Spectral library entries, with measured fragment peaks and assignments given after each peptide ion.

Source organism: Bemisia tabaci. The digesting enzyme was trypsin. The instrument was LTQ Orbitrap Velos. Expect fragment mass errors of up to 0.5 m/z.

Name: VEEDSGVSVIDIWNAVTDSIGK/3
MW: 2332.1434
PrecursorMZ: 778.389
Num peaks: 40
519.26 25 y5
602.42 13 y11++
620.30 49 y6
621.26 14 y6 isotope
714.89 19
716.43 100 y13++
717.38 14
719.37 53 y7
720.42 15 y7 isotope
760.66 15
766.14 16 y14++
766.85 31
790.44 28 y8
799.20 13
803.43 13 b8
807.99 60 b15++
809.29 18 y15++
857.64 33 b16++
884.37 17 b9-H2O
888.43 17
900.59 17
902.34 33 b9
903.34 13 b9 isotope
904.36 45 y9
908.09 33 b17++
966.46 15
1009.11 28 b19++
1015.29 24 b10
1016.51 15
1053.08 21 y20++
1056.67 73 b20-H2O++
1057.36 26
1065.98 53 b20++
1090.37 31 y10
1091.40 22 y10 isotope
1094.19 25 b21++
1130.45 26 b11
1131.30 16 b11 isotope
1243.48 28 b12
1244.54 13 b12 isotope
Probability correct: 99%

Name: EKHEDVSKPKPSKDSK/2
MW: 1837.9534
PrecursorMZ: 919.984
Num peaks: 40
621.30 12 b5-H2O
639.26 8 b5
643.36 6 y6-H2O
661.31 20 y6
675.08 7
720.28 12 b6-H2O
738.36 7 b6
745.88 5 b13++
782.48 9 y14-H2O++
785.55 10
791.54 32 y14++
794.53 26
803.52 35 b14++
807.30 6 b7-H2O
837.77 5
838.46 7
846.65 14
847.31 15
855.71 32 y15++
856.34 14
868.47 7 y8-H2O
870.56 9
886.38 29 y8
887.37 10 y8 isotope
893.49 6
902.08 100
910.99 97 prec-H2O++
935.35 7 b8-H2O
953.34 11 b8
954.32 5 b8 isotope
1014.41 7 y9
1101.44 10 y10
1102.55 6 y10 isotope
1178.40 9 b10
1179.47 5 b10 isotope
1200.53 18 y11
1201.48 10 y11 isotope
1315.54 9 y12
1316.50 5 y12 isotope
1444.64 5 y13
Probability correct: 99%

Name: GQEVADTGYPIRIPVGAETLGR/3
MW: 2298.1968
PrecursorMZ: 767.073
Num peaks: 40
315.43 6
414.44 5
450.57 12 y9++
485.29 5 b5
584.95 15 y11++
644.20 7 b12++
683.34 5 b7-H2O
687.10 7
690.13 100 y13++
690.93 9
692.15 7
699.84 6
701.15 34 b7 or b13++
703.35 9 y7
740.43 5
749.66 11 b14++
755.71 20
799.75 27 y15++
800.59 25
802.44 4 y8
850.66 28 y16++
851.50 11
899.43 31 y9
900.38 12 y9 isotope
903.36 10 b9-H2O
904.30 5
908.08 51 y17++
908.90 14
921.29 17 b9
922.29 7 b9 isotope
934.58 11 y18-H2O++
943.65 94 y18++
944.41 23
961.37 6
984.35 6
993.17 51 y19++
993.95 12
1048.61 6 y20-H2O++
1057.61 57 y20++
1058.40 23
Probability correct: 99%

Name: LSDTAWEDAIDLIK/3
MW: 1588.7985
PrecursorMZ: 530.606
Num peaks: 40
316.32 12
338.08 29
394.59 25 y7++
402.46 53 b7++
416.54 16
431.28 13
449.93 15 y8-H2O++
458.90 37 y8++
460.02 18
470.28 16 y4-H2O or b5-H2O
488.33 100 y4
495.30 55 b9++
496.80 15
502.21 18
503.34 16
512.21 24
513.23 21
514.27 13
518.09 12
520.90 17
521.59 17
523.63 13
542.99 17 y9-H2O++ or b10-H2O++
551.88 45 y9++ or b10++
601.38 97 y5
602.43 19 y5 isotope
656.35 25 b6-H2O
665.62 13 b12++
672.39 38 y6
674.27 62 b6
675.57 22
676.58 20
722.41 62 b13++
787.40 92 y7
788.46 18 y7 isotope
803.28 26 b7
916.52 13 y8
918.31 30 b8
989.33 15 b9
1330.45 13 b12
Probability correct: 99%

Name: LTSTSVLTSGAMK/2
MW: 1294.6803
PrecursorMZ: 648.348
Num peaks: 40
215.10 7 b2
385.40 6 b4-H2O
406.45 15 y4
454.39 7
493.29 31 y5
500.54 12
510.30 10
523.36 32
532.34 22 y11-H2O++
535.17 8
541.32 6 y11++
553.26 20
571.26 19 b6-H2O
589.29 15 b6
594.28 55 y6
617.42 7
621.41 10
627.64 6
630.30 100
630.93 36
633.78 6
639.41 61 prec-H2O++
666.39 10
684.21 16 b7-H2O
702.38 7 b7
707.36 87 y7
708.34 11 y7 isotope
731.37 8
767.40 7
785.42 9 b8-H2O
806.44 39 y8
854.35 5
865.54 10
872.37 7 b9-H2O
893.39 31 y9
894.39 5 y9 isotope
994.33 12 y10
1081.38 61 y11
1082.37 12 y11 isotope
1088.29 6
Probability correct: 99%